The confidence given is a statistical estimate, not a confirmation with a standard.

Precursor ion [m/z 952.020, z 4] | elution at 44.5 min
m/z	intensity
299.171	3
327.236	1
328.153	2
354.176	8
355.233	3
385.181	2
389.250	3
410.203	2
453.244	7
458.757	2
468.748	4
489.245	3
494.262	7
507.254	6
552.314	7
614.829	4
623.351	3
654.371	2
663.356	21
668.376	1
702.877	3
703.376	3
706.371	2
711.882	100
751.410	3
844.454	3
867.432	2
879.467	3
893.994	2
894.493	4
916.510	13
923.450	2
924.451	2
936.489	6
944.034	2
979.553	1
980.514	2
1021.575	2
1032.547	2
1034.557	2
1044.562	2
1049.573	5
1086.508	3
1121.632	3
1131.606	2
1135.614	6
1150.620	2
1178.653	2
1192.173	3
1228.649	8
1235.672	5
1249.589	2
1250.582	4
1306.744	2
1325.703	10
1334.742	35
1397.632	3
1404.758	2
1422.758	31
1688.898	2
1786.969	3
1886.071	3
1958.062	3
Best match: ALGLISTLHQSGGVPQQVVAQQGLPPPSQPLTTDTIR, probability 0.90
Formula: C167H278N48O53
Calculated mass: 3804.0534 Da
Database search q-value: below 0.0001
Source protein: L-type lectin-like domain-containing protein (NEZAVI_LOCUS12442, A0A9P0MVE5)
Order not fixed by the main ion series: A1-L4, I5-S11, P15-Q17, V19-G23, P30-L31, T32-D34, T35-R37
Peaks accounted for: 711.882 is y13++, 1334.742 is b14, 1422.758 is y13, 663.356 is y12++, 916.510 is y8, 1325.703 is y12, 1228.649 is y11, 354.176 is int(PQQ), 552.314 is b11-H2O++, 453.244 is int(VPQQ), 1135.614 is b23++, 507.254 is int(PPPSQ), 1235.672 is b13, 614.829 is y11++, 894.493 is b18++ isotope, 355.233 is b4, 389.250 is y3, 1786.969 is b18, 703.376 is y13-NH3++, 623.351 is int(PQQVVA), 299.171 is int(VAQ), 1121.632 is b11, 844.454 is b17++, 702.877 is y13-H2O++, 1044.562 is y9, 1034.557 is b21-NH3++, 1306.744 is a14, 458.757 is y8++, 1131.606 is y10, 1404.758 is y13-H2O, 410.203 is int(PPSQ), 706.371 is y6, 893.994 is b18++, 1178.653 is b12, 385.181 is int(AQQG), 327.236 is a4

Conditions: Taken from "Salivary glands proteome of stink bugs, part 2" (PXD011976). Species of origin: Nezara viridula. Sample conditions: material: salivary glands; sex and stage: mature female; extract: soluble protein extract, trypsin digest. The digest was prepared with trypsin. Measurements were performed with Q Exactive Plus as the instrument.